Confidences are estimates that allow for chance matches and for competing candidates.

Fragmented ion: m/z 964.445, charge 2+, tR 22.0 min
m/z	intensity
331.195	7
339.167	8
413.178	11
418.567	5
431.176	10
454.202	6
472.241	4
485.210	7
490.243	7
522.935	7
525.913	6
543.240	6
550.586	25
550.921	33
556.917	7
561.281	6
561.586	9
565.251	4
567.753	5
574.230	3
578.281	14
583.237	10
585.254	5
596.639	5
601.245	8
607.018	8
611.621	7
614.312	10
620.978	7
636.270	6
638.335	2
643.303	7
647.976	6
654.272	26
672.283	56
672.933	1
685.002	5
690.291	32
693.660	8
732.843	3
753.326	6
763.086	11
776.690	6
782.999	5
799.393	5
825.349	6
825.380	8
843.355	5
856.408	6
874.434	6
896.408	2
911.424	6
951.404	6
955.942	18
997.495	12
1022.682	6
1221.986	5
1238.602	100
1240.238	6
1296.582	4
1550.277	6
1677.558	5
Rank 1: EATESTAPGSPTGQGPESPK, probability 90%
Matched intensity: 40%
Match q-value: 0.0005
Residues the ladder does not order: E1-E4, S5-A7, P8-S10, P11-T12, G13-Q14, G15-E17, S18-K20
What each peak is: 331.195 = y3; 339.167 = PGSP internal; 431.176 = b4; 490.243 = y10-H2O++; 601.245 = b6-H2O; 614.312 = y6; 672.283 = b7-H2O; 690.291 = b7; 799.393 = y8; 997.495 = y10; 1238.602 = y13

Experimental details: Material from Arabidopsis thaliana was analysed. Sample details: extract: IgG bead affinity purification, in-gel tryptic digest. Digestion: trypsin. Measurements were performed with maXis as the instrument.